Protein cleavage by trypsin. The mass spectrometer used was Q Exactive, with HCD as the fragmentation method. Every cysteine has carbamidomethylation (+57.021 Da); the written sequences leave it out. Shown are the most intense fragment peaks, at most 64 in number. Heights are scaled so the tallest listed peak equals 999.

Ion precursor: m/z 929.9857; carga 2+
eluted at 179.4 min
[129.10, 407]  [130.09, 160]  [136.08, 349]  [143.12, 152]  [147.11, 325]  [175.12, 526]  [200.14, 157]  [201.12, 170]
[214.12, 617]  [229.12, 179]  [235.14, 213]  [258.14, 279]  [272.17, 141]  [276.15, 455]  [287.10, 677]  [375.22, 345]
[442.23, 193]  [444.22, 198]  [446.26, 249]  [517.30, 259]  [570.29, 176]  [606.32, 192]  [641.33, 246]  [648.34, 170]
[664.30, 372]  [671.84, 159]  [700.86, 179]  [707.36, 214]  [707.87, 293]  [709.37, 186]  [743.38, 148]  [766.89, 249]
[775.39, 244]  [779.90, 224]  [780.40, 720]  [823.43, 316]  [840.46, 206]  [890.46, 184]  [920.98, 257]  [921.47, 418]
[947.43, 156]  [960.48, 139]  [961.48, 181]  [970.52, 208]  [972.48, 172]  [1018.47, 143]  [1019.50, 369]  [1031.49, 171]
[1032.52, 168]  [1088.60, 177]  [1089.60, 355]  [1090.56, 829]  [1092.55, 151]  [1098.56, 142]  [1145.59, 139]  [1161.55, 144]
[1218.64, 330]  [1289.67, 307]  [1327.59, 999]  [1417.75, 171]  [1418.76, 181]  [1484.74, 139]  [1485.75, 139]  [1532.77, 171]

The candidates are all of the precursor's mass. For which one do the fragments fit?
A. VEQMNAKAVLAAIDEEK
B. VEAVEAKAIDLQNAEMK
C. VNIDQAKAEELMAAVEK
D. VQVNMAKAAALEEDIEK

C
The number of matched b and y ions is 4 for A, 3 for B, 26 for C and 4 for D.

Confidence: very high, 99%
Peaks accounted for: 147.11 -> y1 | 276.15 -> y2 | 375.22 -> y3 | 446.26 -> y4 | 517.30 -> y5 | 648.34 -> y6 | 890.46 -> y8 | 1019.50 -> y9 | 1090.56 -> y10 | 1218.64 -> y11 | 1289.67 -> y12 | 1417.75 -> y13 | 709.37 -> y13²⁺ | 1532.77 -> y14 | 766.89 -> y14²⁺ | 823.43 -> y15²⁺ | 214.12 -> b2 | 442.23 -> b4 | 570.29 -> b5 | 641.33 -> b6 | 840.46 -> b8 | 1098.56 -> b10 | 606.32 -> b11²⁺ | 671.84 -> b12²⁺ | 707.36 -> b13²⁺ | 1484.74 -> b14 | 129.10 -> y1-H2O | 130.09 -> y1-NH3 | 258.14 -> y2-H2O | 700.86 -> y13-NH3²⁺ | 920.98 -> precursor-H2O²⁺ | 921.47 -> precursor-NH3²⁺ | 200.14 -> int AK | 201.12 -> int ID-CO | 229.12 -> int ID | 1418.76 -> y13 M+1 | 1485.75 -> b14 M+1